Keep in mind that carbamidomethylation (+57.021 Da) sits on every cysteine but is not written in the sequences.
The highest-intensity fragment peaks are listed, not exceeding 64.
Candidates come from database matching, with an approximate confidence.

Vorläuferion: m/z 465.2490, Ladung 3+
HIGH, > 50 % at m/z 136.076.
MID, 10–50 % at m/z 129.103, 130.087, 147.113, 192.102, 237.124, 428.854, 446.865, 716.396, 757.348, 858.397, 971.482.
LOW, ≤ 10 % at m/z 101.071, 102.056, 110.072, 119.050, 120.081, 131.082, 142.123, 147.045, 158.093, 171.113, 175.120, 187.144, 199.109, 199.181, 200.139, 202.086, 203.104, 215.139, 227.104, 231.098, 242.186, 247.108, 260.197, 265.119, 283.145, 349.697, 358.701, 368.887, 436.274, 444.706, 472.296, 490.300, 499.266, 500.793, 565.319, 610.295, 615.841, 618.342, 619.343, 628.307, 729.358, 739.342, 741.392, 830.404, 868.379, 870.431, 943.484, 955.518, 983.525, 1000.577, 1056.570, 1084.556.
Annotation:
y1 +K: 147.113
y2 +I: 260.197
y3++ +I: 187.144
y7++: 436.274
y8 +E: 1000.577
y8++: 500.793
y9++ +E: 565.319
y10++ +T: 615.841
b2 +YT: 265.119
y1-H2O: 129.103
y1-NH3: 130.087
y2-H2O: 242.186
b2-H2O: 247.108
a2: 237.124
int(TE-CO): 203.104
int(TE): 231.098
int(ENRV): 499.266
immonium E: 102.056
immonium Y: 136.076
Candidate: YTEENRVEIIK (confidence 99%)
Mods: none | Formula: C61H100N16O21 | Calculated monoisotopic mass: 1392.7249 Da | Precursor mass error: +0.2 ppm | Explained intensity: 48% | Protein: Glideosome-associated connector (PF3D7_1361800, A0A5K1K8J3) | Organism: Plasmodium falciparum | Precursor neutral mass: 1392.725 Da

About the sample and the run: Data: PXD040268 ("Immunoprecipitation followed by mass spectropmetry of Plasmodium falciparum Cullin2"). Organism(s): Plasmodium falciparum 3D7. Conditions of this sample: material: asexual blood-stage parasites (saponin-isolated); genotype: PfCullin-2-cDDHA knock-in (HA-tagged); treatment: bait PfCullin-2-HA; extract: anti-HA immunoprecipitate. Digestion enzyme: trypsin. Mass spectrometer: Q Exactive HF. Fragmentation method: HCD.